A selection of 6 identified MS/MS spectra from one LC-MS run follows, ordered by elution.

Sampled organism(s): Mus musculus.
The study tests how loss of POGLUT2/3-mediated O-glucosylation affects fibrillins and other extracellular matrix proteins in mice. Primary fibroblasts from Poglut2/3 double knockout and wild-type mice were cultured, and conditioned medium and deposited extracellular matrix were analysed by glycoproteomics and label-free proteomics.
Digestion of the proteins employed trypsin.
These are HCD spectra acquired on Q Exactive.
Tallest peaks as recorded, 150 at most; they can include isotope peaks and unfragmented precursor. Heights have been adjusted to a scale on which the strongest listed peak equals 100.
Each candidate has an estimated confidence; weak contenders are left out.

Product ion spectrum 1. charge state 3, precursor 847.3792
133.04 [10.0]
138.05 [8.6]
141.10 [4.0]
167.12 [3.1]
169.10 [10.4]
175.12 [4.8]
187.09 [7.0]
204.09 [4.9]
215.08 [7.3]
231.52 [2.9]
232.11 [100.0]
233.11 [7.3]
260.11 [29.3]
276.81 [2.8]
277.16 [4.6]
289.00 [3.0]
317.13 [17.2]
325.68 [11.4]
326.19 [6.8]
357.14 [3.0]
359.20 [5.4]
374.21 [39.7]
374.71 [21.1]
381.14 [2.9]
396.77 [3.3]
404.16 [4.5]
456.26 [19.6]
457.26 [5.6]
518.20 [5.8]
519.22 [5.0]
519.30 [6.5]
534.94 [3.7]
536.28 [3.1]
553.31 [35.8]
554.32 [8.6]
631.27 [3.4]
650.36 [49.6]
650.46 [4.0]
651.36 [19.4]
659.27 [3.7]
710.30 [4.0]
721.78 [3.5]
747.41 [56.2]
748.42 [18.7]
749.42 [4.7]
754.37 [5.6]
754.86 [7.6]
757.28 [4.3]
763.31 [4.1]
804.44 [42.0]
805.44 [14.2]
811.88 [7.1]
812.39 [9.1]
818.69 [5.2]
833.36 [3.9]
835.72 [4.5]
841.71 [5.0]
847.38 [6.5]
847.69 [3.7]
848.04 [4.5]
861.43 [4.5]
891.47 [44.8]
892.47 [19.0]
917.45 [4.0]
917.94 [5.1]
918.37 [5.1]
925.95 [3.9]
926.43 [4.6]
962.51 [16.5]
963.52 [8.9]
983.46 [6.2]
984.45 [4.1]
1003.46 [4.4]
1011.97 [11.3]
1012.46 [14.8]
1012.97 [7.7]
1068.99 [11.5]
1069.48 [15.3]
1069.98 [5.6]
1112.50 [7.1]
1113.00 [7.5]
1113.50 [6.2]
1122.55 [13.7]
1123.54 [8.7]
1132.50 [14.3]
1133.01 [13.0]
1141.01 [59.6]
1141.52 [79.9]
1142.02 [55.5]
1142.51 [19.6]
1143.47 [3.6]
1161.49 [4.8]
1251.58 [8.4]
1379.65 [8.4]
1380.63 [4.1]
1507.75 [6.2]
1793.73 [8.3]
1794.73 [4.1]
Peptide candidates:
  C[Carbamidomethyl]VGSNGDEVDKQEC[Carbamidomethyl]ASGPPPPPSR - 0.99
Backbone bonds with an ion: 20 of 23 | Species: Mus musculus
Identified fragments: a(1)+ at 133.04; y(1)+ at 175.12; a(2)+ at 232.11; a(2)+ iso1 at 233.11; b(2)+ at 260.11; y(5)++ at 277.16; b(3)+ at 317.13; y(6)++ at 325.68; y(6)++ iso1 at 326.19; y(3)+ at 359.20; y(7)++ at 374.21; y(7)++ iso1 at 374.71; b(4)+ at 404.16; y(4)+ at 456.26; y(4)+ iso1 at 457.26; b(5)+ at 518.20; y(5)-NH3+ at 536.28; y(5)+ at 553.31; y(5)+ iso1 at 554.32; y(6)+ at 650.36; y(6)+ iso1 at 651.36; y(7)+ at 747.41; y(7)+ iso1 at 748.42; y(7)+ iso2 at 749.42; y(14)++ at 754.37; y(14)++ iso1 at 754.86; y(8)+ at 804.44; y(8)+ iso1 at 805.44; y(15)++ at 811.88; precursor-NH3+++ at 841.71; precursor+++ at 847.38; y(16)++ at 861.43; y(9)+ at 891.47; y(9)+ iso1 at 892.47; b(9)+ at 918.37; y(10)+ at 962.51; y(10)+ iso1 at 963.52; y(18)++ at 983.46; y(19)-NH3++ at 1003.46; y(19)++ at 1011.97; y(19)++ iso1 at 1012.46; y(20)++ at 1068.99; y(20)++ iso1 at 1069.48; y(20)++ iso2 at 1069.98; y(21)++ at 1112.50; y(21)++ iso1 at 1113.00; y(21)++ iso2 at 1113.50; y(11)+ at 1122.55; y(22)-NH3++ at 1132.50; y(22)-NH3++ iso1 at 1133.01; y(22)++ at 1141.01; y(22)++ iso1 at 1141.52; y(22)++ iso2 at 1142.02; y(22)++ iso3 at 1142.51; b(11)-H2O+ at 1143.47; b(11)+ at 1161.49; y(12)+ at 1251.58; y(13)+ at 1379.65; y(14)+ at 1507.75; b(17)+ at 1793.73; b(17)+ iso1 at 1794.73

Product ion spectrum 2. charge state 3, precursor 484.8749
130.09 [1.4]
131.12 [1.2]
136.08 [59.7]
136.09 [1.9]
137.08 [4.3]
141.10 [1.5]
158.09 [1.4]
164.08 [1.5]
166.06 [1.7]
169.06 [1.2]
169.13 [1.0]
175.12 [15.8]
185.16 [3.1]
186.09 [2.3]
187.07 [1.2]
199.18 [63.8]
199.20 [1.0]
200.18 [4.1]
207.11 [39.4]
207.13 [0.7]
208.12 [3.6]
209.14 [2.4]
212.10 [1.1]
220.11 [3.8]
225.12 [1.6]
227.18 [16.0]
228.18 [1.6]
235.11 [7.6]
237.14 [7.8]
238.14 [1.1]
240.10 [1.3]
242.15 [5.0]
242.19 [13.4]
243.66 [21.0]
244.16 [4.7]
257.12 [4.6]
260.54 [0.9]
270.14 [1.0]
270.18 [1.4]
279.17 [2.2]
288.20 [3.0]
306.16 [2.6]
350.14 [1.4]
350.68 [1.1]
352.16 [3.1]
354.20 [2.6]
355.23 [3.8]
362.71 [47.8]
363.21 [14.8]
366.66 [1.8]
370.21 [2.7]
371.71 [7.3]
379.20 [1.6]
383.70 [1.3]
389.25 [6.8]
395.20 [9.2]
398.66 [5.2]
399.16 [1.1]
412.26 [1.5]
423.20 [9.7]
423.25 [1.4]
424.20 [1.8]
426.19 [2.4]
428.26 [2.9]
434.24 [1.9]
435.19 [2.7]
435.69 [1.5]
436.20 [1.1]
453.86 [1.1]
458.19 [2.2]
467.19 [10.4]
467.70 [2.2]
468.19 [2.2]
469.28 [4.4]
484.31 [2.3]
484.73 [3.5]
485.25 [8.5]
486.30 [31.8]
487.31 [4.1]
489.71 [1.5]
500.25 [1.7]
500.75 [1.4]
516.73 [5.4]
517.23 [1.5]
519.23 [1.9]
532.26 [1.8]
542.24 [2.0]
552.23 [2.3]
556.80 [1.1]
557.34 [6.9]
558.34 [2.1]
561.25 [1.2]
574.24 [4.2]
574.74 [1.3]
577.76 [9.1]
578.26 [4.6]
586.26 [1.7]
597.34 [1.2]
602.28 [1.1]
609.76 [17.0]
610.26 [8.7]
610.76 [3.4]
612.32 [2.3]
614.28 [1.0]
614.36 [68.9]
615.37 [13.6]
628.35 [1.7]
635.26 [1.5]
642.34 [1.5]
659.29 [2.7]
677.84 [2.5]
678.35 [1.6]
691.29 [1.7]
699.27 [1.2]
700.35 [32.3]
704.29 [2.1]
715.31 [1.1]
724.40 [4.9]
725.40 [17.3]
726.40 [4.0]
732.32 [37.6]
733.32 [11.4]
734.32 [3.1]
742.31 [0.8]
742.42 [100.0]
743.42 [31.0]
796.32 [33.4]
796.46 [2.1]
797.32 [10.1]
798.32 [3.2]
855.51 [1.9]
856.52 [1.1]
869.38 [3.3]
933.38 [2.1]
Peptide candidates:
  AYADVHPM[Oxidation]MMDR - 0.90
  AYADVHPMM[Oxidation]MDR - 0.05
Backbone bonds with an ion: 8 of 11 | Species: Mus musculus
Identified fragments under the best match: Y immonium at 136.08; Y immonium iso1 at 137.08; y(1)-NH3+ at 158.09; y(1)+ at 175.12; a(2)+ at 207.11; a(2)+ iso1 at 208.12; b(2)+ at 235.11; y(5)++ at 350.14; internal-DVH at 352.16; y(6)-CH4SO++ at 366.66; y(6)++ at 398.66; y(6)++ iso1 at 399.16; internal-ADVH at 423.20; internal-ADVH iso1 at 424.20; y(7)-CH4SO++ at 435.19; y(7)-CH4SO++ iso1 at 435.69; y(7)-CH4SO++ iso2 at 436.20; y(7)-H2O++ at 458.19; y(7)++ at 467.19; y(7)++ iso1 at 467.70; y(9)-CH4SO++ at 542.24; y(4)+ at 552.23; y(9)++ at 574.24; y(9)++ iso1 at 574.74; y(10)-CH4SO++ at 577.76; y(10)-CH4SO++ iso1 at 578.26; y(10)++ at 609.76; y(10)++ iso1 at 610.26; y(10)++ iso2 at 610.76; y(5)-CH4SO+ at 635.26; y(11)-CH4SO++ at 659.29; y(11)++ at 691.29; y(6)-CH4SO+ at 732.32; y(6)-CH4SO+ iso1 at 733.32; y(6)-CH4SO+ iso2 at 734.32; y(6)+ at 796.32; y(6)+ iso1 at 797.32; y(6)+ iso2 at 798.32; y(7)-CH4SO+ at 869.38; y(7)+ at 933.38

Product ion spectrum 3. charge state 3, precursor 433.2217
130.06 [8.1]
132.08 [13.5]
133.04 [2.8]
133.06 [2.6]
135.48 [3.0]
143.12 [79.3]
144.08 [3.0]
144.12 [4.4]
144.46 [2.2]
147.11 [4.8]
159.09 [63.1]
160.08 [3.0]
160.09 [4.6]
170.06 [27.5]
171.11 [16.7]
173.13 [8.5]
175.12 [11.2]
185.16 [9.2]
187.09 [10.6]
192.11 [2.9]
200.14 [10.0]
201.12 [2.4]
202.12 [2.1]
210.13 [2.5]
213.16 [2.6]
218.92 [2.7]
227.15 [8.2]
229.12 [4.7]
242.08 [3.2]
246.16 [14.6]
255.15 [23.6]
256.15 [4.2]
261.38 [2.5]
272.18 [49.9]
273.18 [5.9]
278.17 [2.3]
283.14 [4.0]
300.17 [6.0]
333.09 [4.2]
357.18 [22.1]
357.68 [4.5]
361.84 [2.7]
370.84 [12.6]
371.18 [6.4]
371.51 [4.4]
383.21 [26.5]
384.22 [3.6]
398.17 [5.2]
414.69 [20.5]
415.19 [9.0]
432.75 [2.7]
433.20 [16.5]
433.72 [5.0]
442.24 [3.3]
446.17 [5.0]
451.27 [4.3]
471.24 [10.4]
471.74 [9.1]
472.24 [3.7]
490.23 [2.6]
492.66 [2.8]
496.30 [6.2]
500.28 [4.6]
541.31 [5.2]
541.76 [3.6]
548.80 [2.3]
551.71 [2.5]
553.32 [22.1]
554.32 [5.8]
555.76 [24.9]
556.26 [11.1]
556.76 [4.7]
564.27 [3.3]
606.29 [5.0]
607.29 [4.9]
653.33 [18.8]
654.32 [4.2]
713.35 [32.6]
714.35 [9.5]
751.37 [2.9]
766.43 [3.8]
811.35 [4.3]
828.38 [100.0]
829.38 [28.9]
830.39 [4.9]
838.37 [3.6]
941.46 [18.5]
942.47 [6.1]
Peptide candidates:
  AVWIDC[Carbamidomethyl]GIHAR - 0.99
Backbone bonds with an ion: 9 of 10 | Species: Mus musculus
Identified fragments: C(cam) immonium at 133.04; a(2)+ at 143.12; a(2)+ iso1 at 144.12; W immonium at 159.09; W immonium iso1 at 160.09; b(2)+ at 171.11; y(1)+ at 175.12; y(3)++ at 192.11; internal-ID-CO at 201.12; internal-ID at 229.12; y(2)+ at 246.16; internal-WI-CO at 272.18; internal-WI-CO iso1 at 273.18; internal-WI at 300.17; internal-DC[Carbamidomethyl]G at 333.09; y(6)++ at 357.18; y(6)++ iso1 at 357.68; y(3)+ at 383.21; y(3)+ iso1 at 384.22; y(7)++ at 414.69; y(7)++ iso1 at 415.19; internal-IDC[Carbamidomethyl]G at 446.17; y(8)++ at 471.24; y(8)++ iso1 at 471.74; y(8)++ iso2 at 472.24; y(4)+ at 496.30; y(5)+ at 553.32; y(5)+ iso1 at 554.32; y(9)-NH3++ at 555.76; y(9)-NH3++ iso1 at 556.26; y(9)-NH3++ iso2 at 556.76; y(9)++ at 564.27; y(6)+ at 713.35; y(6)+ iso1 at 714.35; y(7)-NH3+ at 811.35; y(7)+ at 828.38; y(7)+ iso1 at 829.38; y(7)+ iso2 at 830.39; y(8)+ at 941.46; y(8)+ iso1 at 942.47

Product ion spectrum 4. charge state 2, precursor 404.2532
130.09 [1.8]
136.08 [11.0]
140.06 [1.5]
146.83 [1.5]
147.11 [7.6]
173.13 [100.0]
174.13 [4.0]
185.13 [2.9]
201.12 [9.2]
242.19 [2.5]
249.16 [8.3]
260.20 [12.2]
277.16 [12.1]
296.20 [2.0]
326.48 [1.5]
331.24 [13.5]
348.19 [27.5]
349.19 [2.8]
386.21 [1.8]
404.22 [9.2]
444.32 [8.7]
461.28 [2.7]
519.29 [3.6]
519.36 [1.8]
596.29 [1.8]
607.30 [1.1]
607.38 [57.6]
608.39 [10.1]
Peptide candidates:
  SIYLALK - 0.98
Backbone bonds with an ion: 5 of 6
Identified fragments: y(1)-NH3+ at 130.09; Y immonium at 136.08; y(1)+ at 147.11; a(2)+ at 173.13; a(2)+ iso1 at 174.13; internal-LA at 185.13; b(2)+ at 201.12; y(2)-H2O+ at 242.19; internal-IY-CO at 249.16; y(2)+ at 260.20; internal-IY at 277.16; y(3)+ at 331.24; internal-YLA at 348.19; internal-YLA iso1 at 349.19; y(4)+ at 444.32; internal-IYLA at 461.28; y(5)+ at 607.38; y(5)+ iso1 at 608.39

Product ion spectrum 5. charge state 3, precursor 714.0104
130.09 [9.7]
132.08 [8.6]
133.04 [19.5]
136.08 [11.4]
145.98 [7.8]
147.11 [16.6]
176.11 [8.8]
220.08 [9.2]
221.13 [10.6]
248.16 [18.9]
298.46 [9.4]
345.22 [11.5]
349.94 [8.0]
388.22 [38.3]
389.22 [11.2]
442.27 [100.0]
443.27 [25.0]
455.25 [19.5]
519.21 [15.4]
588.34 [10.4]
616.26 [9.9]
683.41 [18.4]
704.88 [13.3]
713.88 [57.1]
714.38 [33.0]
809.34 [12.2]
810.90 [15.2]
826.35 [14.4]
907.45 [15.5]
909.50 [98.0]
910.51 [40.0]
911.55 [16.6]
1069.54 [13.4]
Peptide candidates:
  FTTM[Oxidation]M[Oxidation]VTLNC[Carbamidomethyl]PELQPPTK - 0.90
Backbone bonds with an ion: 7 of 17 | Species: Mus musculus
Identified fragments: y(1)-NH3+ at 130.09; C(cam) immonium at 133.04; y(1)+ at 147.11; a(2)+ at 221.13; y(2)+ at 248.16; y(3)+ at 345.22; y(4)+ at 442.27; y(4)+ iso1 at 443.27; y(8)++ at 455.25; y(6)+ at 683.41; b(7)-H2O+ at 826.35; y(8)+ at 909.50; y(8)+ iso1 at 910.51; y(9)+ at 1069.54

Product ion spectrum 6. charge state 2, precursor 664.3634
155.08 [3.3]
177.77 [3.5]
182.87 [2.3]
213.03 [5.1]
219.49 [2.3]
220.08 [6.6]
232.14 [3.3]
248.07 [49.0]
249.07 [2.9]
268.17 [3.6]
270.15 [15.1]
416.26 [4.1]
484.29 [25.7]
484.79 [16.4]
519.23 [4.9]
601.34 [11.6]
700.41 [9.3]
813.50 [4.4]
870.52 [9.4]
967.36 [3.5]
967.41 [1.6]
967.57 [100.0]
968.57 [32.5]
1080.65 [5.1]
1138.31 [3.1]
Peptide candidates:
  SC[Carbamidomethyl]IPGLVNAALGR - 0.99
Backbone bonds with an ion: 8 of 12 | Species: Mus musculus
Identified fragments: internal-PG at 155.08; a(2)+ at 220.08; y(2)+ at 232.14; b(2)+ at 248.07; b(2)+ iso1 at 249.07; internal-IPG at 268.17; y(4)+ at 416.26; y(10)++ at 484.29; y(10)++ iso1 at 484.79; y(6)+ at 601.34; y(7)+ at 700.41; y(8)+ at 813.50; y(9)+ at 870.52; y(10)+ at 967.57; y(10)+ iso1 at 968.57; y(11)+ at 1080.65